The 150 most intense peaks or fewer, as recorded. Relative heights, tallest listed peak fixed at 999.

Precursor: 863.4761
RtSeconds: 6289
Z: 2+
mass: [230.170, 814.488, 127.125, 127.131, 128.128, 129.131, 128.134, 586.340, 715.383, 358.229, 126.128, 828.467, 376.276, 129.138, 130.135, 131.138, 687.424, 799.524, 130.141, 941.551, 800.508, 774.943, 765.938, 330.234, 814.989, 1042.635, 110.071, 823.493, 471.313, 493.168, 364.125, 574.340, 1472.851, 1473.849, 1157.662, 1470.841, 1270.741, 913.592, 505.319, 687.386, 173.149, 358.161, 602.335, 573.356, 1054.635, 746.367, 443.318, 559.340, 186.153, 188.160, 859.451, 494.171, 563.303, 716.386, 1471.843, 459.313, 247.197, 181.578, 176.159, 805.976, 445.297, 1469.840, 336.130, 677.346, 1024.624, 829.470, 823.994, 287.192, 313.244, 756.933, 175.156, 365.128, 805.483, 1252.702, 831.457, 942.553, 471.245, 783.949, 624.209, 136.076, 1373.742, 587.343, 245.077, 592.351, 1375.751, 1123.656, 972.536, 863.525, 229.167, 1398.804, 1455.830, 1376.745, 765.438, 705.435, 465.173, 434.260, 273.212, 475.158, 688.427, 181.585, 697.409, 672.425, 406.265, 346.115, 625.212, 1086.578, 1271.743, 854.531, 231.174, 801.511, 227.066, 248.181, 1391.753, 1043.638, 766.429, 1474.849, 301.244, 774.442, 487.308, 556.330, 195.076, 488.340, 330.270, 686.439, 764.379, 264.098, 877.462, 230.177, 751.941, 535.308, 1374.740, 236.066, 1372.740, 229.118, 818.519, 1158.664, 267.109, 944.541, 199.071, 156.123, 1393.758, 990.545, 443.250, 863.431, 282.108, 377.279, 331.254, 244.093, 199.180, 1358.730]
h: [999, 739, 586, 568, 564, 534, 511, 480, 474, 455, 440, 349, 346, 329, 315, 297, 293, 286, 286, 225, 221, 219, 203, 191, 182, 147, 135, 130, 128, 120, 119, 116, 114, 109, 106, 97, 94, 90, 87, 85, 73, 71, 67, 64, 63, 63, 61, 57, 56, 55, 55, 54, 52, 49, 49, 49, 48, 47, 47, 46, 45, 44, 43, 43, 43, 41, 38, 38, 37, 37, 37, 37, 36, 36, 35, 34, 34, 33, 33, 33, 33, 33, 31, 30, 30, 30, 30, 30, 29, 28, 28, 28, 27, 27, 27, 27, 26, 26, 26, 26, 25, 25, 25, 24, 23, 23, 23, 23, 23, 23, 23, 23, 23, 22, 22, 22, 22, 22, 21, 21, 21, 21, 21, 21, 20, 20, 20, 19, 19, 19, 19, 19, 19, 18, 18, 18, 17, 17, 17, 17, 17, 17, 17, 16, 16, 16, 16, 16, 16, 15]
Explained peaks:
mz,ion
126.128,reporter
127.125,reporter
127.131,reporter
128.128,reporter
128.134,reporter
129.131,reporter
129.138,reporter
130.135,reporter
130.141,reporter
131.138,reporter
227.066,int(DE-H2O)
229.118,int(ID)
230.170,cleaved tag
231.174,cleaved tag M+1
245.077,int(DE)
330.234,a1
358.161,int(IDE)
358.229,b1
376.276,y1
377.279,y1 M+1
443.318,a2
471.245,int(IDEI)
471.313,b2
487.308,y2-H2O
505.319,y2
574.340,y3-H3PO4
586.340,b3
587.343,b3 M+1
687.386,a4
687.424,y4-H3PO4
688.427,y4-H3PO4 M+1
715.383,b4
716.386,b4 M+1
800.508,y5-H3PO4
801.511,y5-H3PO4 M+1
814.488,prec-H3PO4^2+
814.989,prec-H3PO4^2+ M+1
828.467,b5
829.470,b5 M+1
913.592,y6-H3PO4
941.551,b6
942.553,b6 M+1
1042.635,y7-H3PO4
1043.638,y7-H3PO4 M+1
1054.635,b7
1123.656,b8-H3PO4
1157.662,y8-H3PO4
1158.664,y8-H3PO4 M+1
1252.702,b9-H3PO4
1270.741,y9-H3PO4
1271.743,y9-H3PO4 M+1
Peptide call: (tmt)-QIDEIIIS(ph)EK(tmt) - firm
PTMs: a TMT 6/10/11-plex tag on the N-terminus, phosphorylation on S8 and a TMT 6/10/11-plex tag on K10; Elemental formula: C68[13C]8H131N14[15N]2O26P; Monoisotopic mass: 1724.9367 Da; Precursor mass error: +0.5 ppm; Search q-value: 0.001; Source protein: Bromodomain protein, putative (PF3D7_0110500, Q8I240); Taxon: Plasmodium falciparum; Order not fixed by the main ion series: none

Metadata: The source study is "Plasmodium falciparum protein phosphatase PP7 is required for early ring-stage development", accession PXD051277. The sample was obtained from Plasmodium falciparum 3D7. Conditions of this sample: strain: 3D7 DiCre PP7-HA:loxP; material: schizonts (saponin-lysed parasite pellet); medium: RPMI 1640 with Albumax II in human erythrocytes; extract: SMOAC phosphopeptide enrichment, basic reversed-phase fractionation; tmt channels: vehicle (DMSO) vs rapamycin-induced PP7 disruption, 5 each; fraction: fraction 4. The protease used was trypsin. MS/MS on Orbitrap Eclipse, fragmentation by HCD.